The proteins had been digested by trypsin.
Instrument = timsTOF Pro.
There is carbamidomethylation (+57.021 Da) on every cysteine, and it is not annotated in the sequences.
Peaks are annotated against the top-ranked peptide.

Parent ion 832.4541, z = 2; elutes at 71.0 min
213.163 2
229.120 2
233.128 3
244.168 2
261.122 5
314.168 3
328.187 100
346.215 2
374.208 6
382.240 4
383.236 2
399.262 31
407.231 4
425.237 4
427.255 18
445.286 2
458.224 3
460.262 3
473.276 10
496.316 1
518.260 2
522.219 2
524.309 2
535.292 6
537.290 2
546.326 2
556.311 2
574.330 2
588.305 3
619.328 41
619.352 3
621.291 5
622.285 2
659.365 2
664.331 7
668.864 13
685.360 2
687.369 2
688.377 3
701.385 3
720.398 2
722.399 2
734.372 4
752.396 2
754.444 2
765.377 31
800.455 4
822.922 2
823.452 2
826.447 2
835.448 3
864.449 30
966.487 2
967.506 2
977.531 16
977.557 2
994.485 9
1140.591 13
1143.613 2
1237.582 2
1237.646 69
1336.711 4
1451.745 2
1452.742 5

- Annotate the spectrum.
  b2 213.163 | int. LD 229.120 | int. PY-CO 233.128 | y2 244.168 | int. PY 261.122 | b3 328.187 | int. PYI 374.208 | a4 399.262 | y3 407.231 | int. LDVP 425.237 | b4 427.255 | int. VTEQ 458.224 | int. VPYI 473.276 | a5 496.316 | y4-NH3 518.260 | int. TEQY 522.219 | b5 524.309 | y4 535.292 | y10^2 619.328 | y5 664.331 | y11^2 668.864 | b6 687.369 | y6 765.377 | b7 800.455 | precursor-H2O^2 823.452 | y7 864.449 | y8 977.531 | y9 1140.591 | y10 1237.646 | y11 1336.711 | y12 1451.745

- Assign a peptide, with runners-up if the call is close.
  VLDVPYIVTEQYPK - 99%

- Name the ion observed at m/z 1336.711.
  m/z 1336.711 = y11; the last 11 residues (VPYIVTEQYPK), charge 1+.

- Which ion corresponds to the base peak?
  Ion: b3. m/z: 328.187. Corresponds to the first 3 residues (VLD), charge 1+.